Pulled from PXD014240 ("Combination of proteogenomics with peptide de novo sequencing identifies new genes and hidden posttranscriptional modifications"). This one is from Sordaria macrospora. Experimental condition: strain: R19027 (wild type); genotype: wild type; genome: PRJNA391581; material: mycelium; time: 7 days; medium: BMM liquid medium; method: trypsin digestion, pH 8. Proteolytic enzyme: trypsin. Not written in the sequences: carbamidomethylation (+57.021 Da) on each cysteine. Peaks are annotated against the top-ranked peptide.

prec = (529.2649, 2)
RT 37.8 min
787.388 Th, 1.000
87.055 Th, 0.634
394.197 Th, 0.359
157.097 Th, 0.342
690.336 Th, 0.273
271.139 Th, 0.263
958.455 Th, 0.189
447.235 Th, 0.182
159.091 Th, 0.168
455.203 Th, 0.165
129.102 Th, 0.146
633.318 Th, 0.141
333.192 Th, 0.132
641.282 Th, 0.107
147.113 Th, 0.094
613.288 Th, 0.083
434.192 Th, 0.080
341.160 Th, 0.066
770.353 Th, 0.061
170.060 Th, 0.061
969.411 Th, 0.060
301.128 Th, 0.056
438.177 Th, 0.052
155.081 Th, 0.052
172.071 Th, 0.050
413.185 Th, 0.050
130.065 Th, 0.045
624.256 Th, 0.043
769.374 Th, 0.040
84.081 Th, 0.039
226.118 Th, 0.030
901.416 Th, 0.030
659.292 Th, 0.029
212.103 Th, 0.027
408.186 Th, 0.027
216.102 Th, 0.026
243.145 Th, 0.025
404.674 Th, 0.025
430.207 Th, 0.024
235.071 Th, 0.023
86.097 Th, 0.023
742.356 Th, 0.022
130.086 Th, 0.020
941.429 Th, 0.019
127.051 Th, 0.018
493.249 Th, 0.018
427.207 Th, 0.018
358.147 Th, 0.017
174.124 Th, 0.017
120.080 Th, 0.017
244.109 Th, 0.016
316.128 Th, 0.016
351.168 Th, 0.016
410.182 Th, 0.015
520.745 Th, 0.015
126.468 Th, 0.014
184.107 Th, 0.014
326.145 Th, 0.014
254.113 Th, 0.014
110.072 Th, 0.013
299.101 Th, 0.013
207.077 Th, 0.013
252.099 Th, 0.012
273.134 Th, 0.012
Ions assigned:
y1 +K: 147.113
y2 +W: 333.192
y3 +N: 447.235
y4 +W: 633.318
y5 +G: 690.336
y6 +P: 787.388
y6(2+): 394.197
y8 +GN: 958.455
b2 +VG: 157.097
b3 +N: 271.139
y1-NH3: 130.086
y3-NH3: 430.207
y8-NH3: 941.429
b3-NH3: 254.113
b4-NH3: 351.168
b5-NH3: 408.186
a2: 129.102
a3: 243.145
int PG: 155.081
int GN: 172.071
int NP-CO: 184.107
int NP: 212.103
int GW: 244.109
int WN-CO: 273.134
int WN: 301.128
int GNPG: 326.145
int PGW: 341.160
int NPGW: 455.203
int PGWNW: 641.282
imm. K-NH3: 84.081
imm. N: 87.055
imm. W: 159.091
Candidates, best first:
* VGNPGWNWK | 0.99
Calculated monoisotopic mass: 1056.5141 Da; Mass error: +1.1 ppm; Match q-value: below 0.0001; Taxon: Sordaria macrospora; Residues the ladder does not order: none